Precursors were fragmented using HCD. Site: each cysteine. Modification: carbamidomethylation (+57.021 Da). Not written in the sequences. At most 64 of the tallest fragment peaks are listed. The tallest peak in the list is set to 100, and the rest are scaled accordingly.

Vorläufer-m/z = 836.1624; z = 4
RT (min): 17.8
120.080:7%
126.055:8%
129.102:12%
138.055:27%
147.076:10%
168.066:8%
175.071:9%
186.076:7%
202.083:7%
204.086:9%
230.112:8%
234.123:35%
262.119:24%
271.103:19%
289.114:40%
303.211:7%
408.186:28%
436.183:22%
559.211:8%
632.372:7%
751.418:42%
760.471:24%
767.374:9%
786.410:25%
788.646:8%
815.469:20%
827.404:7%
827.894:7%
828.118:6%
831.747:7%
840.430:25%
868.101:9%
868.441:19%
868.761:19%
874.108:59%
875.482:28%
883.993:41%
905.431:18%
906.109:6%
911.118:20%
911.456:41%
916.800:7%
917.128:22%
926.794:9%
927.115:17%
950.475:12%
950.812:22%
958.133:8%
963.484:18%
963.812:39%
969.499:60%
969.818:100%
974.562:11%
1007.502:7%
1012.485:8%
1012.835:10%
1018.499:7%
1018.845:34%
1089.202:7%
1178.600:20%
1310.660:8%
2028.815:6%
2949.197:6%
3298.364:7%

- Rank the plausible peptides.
  SSNFGTQTYTCNVDHKPSNTKVDKTVERK
Estimated confidence: 99%

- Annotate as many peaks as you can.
  * 303.211 = y_2+
* 632.372 = y_5+
* 760.471 = y_6+
* 875.482 = y_7+
* 974.562 = y_8+
* 751.418 = y_13++
* 815.469 = y_14++
* 883.993 = y_15++
* 1178.600 = y_20++
* 840.430 = y_21+++
* 1310.660 = y_22++
* 874.108 = y_22+++
* 916.800 = y_23+++
* 950.475 = y_24+++
* 969.499 = y_25+++
* 1018.499 = y_26+++
* 175.071 = b_2+
* 289.114 = b_3+
* 436.183 = b_4+
* 129.102 = y_1-H2O+
* 271.103 = b_3-H2O+
* 147.076 = a_2+
* 408.186 = a_4+
* 202.083 = int SN
* 230.112 = int TQ
* 234.123 = int NF-CO
* 262.119 = int NF
* 120.080 = Imm-F
* 917.128 = y_23+++ iso1
* 950.812 = y_24+++ iso1

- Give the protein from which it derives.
  Immunoglobulin heavy constant gamma 2 (IGHG2, P01859), residues 73 to 101.

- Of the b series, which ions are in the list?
  b2, b3 and b4.